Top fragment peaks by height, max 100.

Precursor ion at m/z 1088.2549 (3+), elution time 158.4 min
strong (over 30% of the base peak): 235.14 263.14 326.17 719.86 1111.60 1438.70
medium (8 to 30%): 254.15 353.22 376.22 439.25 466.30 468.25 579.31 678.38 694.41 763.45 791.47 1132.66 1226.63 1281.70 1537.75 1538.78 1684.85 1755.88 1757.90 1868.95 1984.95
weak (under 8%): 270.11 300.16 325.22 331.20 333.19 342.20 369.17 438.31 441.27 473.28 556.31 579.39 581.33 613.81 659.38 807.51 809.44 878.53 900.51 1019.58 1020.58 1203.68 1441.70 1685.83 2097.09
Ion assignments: 333.19 (y3 +GTR) | 763.45 (y7) | 900.51 (y8 +H) | 1111.60 (y10 +PN) | 556.31 (y10^2) | 1226.63 (y11 +D) | 613.81 (y11^2) | 1438.70 (y13 +PD) | 719.86 (y13^2) | 1537.75 (y14 +V) | 1684.85 (y15 +F) | 1755.88 (y16 +A) | 1868.95 (y17 +I) | 2097.09 (y19 +LD) | 1281.70 (y24^2) | 263.14 (b2 +VY) | 376.22 (b3 +L) | 473.28 (b4 +P) | 235.14 (a2) | 254.15 (int(PGV)) | 270.11 (int(DPG)) | 300.16 (int(DIA)) | 326.17 (int(PID)) | 342.20 (int(LLD)) | 353.22 (int(PGVV)) | 369.17 (int(DPGV)) | 439.25 (int(LPID)) | 441.27 (int(VLLD)) | 466.30 (int(PGVVL)) | 579.31 (int(PIDPGV)) | 579.39 (int(PGVVLL))
Assignment: VYLPIDPGVVLLDIAFVPDDPNHGFLLGTR, almost certain
Modified residues: none | Calculated monoisotopic mass: 3261.7438 Da

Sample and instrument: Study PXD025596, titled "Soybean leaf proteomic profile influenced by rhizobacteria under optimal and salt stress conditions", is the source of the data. Sample origin: Glycine max. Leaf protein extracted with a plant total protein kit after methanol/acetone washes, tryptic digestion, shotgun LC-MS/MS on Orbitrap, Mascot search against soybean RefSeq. Sample conditions: material: leaf; setting: growth chamber, vermiculite; time: 28 days after planting. Digested with trypsin. Measurements were performed with Q Exactive HF as the instrument.